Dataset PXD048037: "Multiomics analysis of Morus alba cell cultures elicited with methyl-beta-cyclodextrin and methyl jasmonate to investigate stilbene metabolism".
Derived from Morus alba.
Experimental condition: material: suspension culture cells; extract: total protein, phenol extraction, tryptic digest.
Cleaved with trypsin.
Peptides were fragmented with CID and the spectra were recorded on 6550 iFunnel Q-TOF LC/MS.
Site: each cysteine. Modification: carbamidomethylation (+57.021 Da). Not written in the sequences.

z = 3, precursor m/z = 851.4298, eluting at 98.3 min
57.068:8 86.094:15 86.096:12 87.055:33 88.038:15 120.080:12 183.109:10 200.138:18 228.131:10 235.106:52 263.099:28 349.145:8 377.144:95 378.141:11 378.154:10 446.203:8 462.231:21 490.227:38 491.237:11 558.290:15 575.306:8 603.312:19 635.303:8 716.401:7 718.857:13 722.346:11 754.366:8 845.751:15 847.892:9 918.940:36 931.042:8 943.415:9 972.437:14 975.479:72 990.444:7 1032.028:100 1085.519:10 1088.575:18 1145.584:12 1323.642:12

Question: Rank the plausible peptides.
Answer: {"DFNILLDDVAITHLSYSPEFSR": "firm, 99%"}

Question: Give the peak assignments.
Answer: y18++ (1032.028); b3 (377.144); y17++ (975.479); a2 (235.106); b4 (490.227); y16++ (918.940); Imm-N (87.055); b2 (263.099); a4 (462.231); b5 (603.312); y19++ (1088.575); int(NI-CO) (200.138); a1 (88.038); prec-NH3+++ (845.751); y8 (972.437); y12++ (718.857); Imm-L/I (86.096); y11 (1323.642); Imm-F (120.080); y20++ (1145.584); y6 (722.346); int(NI) (228.131); y9 (1085.519); y13++ (754.366); a3 (349.145); y5 (635.303); b6 (716.401)

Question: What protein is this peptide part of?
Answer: Prohibitin (L484_017655, W9S8G3, Morus notabilis), residues 165 to 186.

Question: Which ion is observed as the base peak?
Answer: That peak, m/z 1032.028, is y18++: the last 18 residues (LLDDVAITHLSYSPEFSR), charge 2+.